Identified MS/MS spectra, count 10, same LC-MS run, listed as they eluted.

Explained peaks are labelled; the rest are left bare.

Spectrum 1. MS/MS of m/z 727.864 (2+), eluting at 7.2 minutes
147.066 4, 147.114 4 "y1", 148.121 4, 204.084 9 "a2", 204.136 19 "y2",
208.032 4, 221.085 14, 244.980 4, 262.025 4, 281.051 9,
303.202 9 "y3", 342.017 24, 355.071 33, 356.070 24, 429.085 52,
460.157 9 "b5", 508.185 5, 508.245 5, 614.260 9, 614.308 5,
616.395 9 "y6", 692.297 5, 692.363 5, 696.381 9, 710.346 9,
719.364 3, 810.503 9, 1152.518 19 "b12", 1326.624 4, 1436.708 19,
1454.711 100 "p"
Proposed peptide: C(cam)AGGNNAGHTIVVGK, 0.90

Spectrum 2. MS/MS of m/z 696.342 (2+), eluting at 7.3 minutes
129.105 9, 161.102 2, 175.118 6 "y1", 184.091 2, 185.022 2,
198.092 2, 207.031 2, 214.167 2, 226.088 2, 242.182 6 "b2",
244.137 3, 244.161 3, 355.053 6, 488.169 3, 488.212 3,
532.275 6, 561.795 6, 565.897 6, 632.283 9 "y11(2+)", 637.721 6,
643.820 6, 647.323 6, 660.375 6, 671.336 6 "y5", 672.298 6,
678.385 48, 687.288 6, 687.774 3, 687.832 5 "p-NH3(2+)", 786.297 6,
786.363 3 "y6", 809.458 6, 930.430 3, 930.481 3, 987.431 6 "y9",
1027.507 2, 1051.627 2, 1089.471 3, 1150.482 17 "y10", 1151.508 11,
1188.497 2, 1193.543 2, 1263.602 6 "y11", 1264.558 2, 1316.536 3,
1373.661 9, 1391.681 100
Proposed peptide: KLYGGSDHVMER, 0.99

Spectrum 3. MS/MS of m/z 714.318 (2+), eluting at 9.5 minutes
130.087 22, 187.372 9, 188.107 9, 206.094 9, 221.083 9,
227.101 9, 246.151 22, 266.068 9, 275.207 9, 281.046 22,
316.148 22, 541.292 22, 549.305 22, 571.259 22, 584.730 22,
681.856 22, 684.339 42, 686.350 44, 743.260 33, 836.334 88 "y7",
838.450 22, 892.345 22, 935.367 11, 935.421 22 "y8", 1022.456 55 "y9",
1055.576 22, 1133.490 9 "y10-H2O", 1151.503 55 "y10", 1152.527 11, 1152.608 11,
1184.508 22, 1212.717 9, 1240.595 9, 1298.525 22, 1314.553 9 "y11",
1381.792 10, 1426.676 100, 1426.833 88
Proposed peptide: LYESVDDQDTSR, 0.90

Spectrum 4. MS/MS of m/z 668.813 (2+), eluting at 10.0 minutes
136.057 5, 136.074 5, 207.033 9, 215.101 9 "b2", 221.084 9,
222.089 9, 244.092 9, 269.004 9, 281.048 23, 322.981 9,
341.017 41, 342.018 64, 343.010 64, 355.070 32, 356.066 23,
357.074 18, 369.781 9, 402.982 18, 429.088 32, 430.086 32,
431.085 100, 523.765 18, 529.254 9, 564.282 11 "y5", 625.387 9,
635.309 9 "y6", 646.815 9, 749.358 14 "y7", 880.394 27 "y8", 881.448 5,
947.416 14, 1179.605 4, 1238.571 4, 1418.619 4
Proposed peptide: VDEIMNANSSTR, 0.90

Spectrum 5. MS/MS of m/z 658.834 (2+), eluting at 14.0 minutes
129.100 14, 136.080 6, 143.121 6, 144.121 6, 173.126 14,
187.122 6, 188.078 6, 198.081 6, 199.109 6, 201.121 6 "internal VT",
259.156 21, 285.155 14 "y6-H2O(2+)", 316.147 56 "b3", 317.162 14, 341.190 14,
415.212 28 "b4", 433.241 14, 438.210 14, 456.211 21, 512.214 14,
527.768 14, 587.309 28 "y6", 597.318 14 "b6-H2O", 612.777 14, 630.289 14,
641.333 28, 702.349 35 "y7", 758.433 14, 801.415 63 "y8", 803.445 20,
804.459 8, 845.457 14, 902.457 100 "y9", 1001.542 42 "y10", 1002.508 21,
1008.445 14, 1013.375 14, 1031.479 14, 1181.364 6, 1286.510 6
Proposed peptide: SDLVTVDPNATGK, 0.90

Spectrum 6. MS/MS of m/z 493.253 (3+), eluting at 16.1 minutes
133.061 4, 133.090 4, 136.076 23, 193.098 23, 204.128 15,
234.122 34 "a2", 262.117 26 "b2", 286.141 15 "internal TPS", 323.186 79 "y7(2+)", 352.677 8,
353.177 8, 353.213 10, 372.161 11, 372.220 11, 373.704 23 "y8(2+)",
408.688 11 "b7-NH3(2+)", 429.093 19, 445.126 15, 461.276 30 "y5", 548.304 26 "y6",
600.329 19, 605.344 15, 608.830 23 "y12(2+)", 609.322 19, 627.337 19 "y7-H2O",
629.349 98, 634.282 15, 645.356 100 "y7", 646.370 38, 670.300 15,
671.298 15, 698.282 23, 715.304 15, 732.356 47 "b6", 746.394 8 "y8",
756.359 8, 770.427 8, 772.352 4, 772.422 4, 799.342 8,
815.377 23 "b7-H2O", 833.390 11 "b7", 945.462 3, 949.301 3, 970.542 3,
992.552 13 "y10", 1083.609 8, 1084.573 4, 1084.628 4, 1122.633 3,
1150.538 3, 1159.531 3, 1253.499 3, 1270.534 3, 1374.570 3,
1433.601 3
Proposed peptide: NFSHFVTPSSAVGK, 0.90

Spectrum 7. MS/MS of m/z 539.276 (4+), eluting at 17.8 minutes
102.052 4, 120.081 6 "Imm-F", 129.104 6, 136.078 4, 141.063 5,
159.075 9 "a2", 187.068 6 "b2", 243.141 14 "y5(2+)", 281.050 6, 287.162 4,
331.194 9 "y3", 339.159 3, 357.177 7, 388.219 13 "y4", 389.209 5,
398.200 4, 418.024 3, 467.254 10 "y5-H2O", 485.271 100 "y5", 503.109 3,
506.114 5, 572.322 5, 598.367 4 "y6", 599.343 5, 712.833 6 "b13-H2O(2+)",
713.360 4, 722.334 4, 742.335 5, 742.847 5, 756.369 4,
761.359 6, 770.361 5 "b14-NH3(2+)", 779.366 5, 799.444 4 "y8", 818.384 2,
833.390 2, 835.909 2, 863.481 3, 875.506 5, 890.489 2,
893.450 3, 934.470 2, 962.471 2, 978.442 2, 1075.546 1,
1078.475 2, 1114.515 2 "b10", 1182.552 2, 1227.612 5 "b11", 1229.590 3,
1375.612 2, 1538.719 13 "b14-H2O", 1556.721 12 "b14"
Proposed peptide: GETGHIDKEFLQSNLPGPSK, 0.90

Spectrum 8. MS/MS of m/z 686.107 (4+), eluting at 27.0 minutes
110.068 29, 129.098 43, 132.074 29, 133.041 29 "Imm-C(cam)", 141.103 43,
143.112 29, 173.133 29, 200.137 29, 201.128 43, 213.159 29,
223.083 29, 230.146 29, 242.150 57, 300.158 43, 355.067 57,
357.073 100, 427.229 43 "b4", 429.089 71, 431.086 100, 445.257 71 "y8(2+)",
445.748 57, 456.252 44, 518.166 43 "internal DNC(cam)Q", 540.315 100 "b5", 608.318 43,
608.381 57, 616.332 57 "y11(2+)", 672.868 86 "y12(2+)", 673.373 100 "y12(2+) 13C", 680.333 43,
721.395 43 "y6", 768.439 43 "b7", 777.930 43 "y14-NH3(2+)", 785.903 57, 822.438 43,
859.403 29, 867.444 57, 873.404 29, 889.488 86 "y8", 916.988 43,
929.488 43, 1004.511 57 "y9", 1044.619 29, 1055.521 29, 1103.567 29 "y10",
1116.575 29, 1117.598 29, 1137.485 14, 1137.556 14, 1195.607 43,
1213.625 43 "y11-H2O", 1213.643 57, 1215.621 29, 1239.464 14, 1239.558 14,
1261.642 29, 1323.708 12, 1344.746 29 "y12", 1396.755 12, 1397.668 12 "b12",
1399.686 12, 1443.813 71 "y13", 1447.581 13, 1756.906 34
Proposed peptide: LGQQLIDNC(cam)QQVLQVDPAFKDVGR, 0.90

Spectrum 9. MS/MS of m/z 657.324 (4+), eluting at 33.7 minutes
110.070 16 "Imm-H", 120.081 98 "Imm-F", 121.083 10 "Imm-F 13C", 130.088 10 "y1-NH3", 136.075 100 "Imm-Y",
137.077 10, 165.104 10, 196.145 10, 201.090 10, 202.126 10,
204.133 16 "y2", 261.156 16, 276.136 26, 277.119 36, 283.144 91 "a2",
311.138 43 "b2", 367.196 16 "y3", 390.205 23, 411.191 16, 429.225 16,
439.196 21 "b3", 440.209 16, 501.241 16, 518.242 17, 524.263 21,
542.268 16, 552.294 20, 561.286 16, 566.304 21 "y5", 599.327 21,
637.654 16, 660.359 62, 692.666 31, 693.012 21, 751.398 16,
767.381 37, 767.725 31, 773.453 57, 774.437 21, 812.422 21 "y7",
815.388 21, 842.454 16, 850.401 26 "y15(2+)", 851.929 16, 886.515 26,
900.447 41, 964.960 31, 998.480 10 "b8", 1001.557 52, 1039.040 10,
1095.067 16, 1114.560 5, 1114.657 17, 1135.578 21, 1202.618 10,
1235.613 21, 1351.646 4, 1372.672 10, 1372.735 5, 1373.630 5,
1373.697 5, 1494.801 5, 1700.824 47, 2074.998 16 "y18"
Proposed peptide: YFQLFEVAEQHVADHFVAQYGK, 0.90

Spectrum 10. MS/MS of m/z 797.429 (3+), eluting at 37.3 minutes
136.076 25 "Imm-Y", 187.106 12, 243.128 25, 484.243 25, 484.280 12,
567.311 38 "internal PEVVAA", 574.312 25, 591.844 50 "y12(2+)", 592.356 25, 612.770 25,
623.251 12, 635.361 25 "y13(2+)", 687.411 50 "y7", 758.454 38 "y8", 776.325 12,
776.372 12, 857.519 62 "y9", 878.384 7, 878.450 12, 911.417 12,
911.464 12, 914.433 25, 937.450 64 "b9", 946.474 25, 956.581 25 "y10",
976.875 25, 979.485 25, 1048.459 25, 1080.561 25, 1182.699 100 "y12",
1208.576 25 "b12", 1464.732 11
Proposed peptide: MGSKDALAYLASPEVVAASAILGR, 0.90

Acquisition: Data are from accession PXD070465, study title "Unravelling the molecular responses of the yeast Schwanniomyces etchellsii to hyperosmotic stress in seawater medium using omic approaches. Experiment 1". Sample conditions: organism: Schwanniomyces etchellsii; strain: CECT 11406; material: yeast cells. The protease here was trypsin. The spectra were recorded on TripleTOF 6600+.